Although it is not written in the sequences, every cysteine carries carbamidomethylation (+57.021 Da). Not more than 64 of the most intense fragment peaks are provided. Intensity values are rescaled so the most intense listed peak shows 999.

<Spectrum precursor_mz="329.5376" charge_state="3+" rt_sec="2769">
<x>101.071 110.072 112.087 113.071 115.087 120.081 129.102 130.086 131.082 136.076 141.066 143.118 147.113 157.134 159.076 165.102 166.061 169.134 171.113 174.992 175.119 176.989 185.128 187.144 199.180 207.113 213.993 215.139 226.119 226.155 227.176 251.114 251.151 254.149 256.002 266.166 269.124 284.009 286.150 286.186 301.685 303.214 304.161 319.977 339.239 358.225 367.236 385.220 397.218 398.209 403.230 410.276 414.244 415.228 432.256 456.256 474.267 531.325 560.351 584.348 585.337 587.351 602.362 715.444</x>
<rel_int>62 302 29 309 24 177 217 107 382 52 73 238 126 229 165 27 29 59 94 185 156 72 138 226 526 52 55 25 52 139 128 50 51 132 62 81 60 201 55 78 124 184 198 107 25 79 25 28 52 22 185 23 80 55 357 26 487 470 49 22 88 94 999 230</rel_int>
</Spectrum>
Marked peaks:
y_1 147.113
y_2 303.214
y_3 432.256
y_4 531.325
y_4^2 266.166
y_5 602.362
y_5^2 301.685
y_6 715.444
y_6^2 358.225
b_2 159.076
y_1-H2O 129.102
y_1-NH3 130.086
y_2-NH3 286.186
y_3-H2O 414.244
y_3-NH3 415.228
y_5-H2O 584.348
y_5-NH3 585.337
b_2-H2O 141.066
b_3-H2O 254.149
b_4-H2O 367.236
a_2 131.082
internal AV-CO 143.118
internal LA-CO 157.134
internal AV 171.113
internal LA 185.128
internal TL-CO 187.144
internal LL-CO 199.180
internal TL 215.139
internal LL 227.176
internal ER 286.150
internal VER 385.220
internal AVER 456.256
immonium R-NH3 112.087
Proposed peptides:
#1 GTLLAVERK, probability 99%
Mods: none
Calculated mass: 985.5920 Da
Mass error: -1.1 ppm
Explained intensity: 63%
Bonds covered: 7 of 8
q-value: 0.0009
Source protein: Thrombospondin-1 (Thbs1, P35441)
Residues: 102-110
Order not shown by the fragments: G1-T2

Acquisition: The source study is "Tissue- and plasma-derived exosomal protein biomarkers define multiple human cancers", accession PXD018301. Species in the dataset: Homo sapiens and Mus musculus. Sample conditions: material: exosomes from cell culture supernatant; extract: sequential ultracentrifugation, tryptic digest. Digestion of the proteins employed trypsin. Ion dissociation was performed by HCD.